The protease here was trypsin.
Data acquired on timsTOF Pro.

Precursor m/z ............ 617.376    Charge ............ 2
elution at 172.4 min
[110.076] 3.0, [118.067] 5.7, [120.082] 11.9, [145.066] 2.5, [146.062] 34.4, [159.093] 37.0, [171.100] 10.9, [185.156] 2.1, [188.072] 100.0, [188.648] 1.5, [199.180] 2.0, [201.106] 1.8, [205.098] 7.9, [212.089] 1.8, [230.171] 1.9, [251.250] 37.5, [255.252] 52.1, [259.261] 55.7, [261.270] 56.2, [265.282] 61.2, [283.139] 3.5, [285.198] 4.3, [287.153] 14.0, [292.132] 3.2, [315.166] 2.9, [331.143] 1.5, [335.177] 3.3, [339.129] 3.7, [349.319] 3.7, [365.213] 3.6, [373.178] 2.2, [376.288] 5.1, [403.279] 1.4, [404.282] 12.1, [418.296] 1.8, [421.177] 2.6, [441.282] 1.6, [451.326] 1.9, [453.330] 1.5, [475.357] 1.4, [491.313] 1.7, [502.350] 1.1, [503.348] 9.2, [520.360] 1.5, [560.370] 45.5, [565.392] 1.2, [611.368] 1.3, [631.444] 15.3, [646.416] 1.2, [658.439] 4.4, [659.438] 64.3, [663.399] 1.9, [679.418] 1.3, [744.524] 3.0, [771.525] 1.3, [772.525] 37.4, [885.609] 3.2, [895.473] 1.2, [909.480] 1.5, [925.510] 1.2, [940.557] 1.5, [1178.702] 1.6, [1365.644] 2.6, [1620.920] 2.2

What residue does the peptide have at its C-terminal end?
W, that is, tryptophan.

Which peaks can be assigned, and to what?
{"205.098": "y1 +W", "292.132": "y2 +S", "404.282": "b1 +[TMTpro]-V", "503.348": "b2 +V", "560.370": "b3 +G", "659.438": "b4 +V", "772.525": "b5 +L", "885.609": "b6 +L", "331.143": "y3-H2O", "376.288": "a1", "475.357": "a2", "631.444": "a4", "744.524": "a5", "159.093": "imm(W)"}

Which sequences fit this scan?
[TMTpro]-VVGVLLGSW [secure]